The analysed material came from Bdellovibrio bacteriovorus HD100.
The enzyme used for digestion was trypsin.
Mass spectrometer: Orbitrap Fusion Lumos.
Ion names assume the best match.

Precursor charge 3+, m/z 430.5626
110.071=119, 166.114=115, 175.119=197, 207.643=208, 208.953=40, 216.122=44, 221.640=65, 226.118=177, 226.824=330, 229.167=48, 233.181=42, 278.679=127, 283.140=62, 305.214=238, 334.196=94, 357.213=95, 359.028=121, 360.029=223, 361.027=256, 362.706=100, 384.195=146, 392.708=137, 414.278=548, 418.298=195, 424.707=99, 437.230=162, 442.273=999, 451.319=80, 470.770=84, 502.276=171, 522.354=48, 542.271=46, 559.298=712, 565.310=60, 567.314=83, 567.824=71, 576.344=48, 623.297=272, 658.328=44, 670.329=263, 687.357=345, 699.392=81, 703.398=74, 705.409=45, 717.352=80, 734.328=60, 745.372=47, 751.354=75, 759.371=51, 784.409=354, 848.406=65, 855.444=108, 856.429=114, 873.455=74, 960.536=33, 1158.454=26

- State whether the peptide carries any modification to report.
  Yes, a TMTpro tag on the N-terminus and oxidation on M7.

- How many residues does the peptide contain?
  It contains 8 residues.

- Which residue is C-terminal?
  Arginine, written R.

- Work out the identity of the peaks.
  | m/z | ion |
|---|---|
| 175.119 | y1 +R |
| 623.297 | y5 |
| 751.354 | y6 +Q |
| 848.406 | y7 +P |
| 424.707 | y7(2+) |
| 442.273 | b1 +(tmtpro)-H |
| 221.640 | b1(2+) |
| 334.196 | b3(2+) +PQ |
| 362.706 | b4(2+) +G |
| 502.276 | y4-64 |
| 559.298 | y5-64 |
| 687.357 | y6-64 |
| 734.328 | y6-17 |
| 784.409 | y7-64 |
| 392.708 | y7-64(2+) |
| 414.278 | a1 |
| 283.140 | int. PQG |
| 110.071 | Imm-H |
| 305.214 | tag ion |

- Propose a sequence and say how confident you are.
  (tmtpro)-HPQGPFM(ox)R
Confidence: high, 98%
Could also be: n/a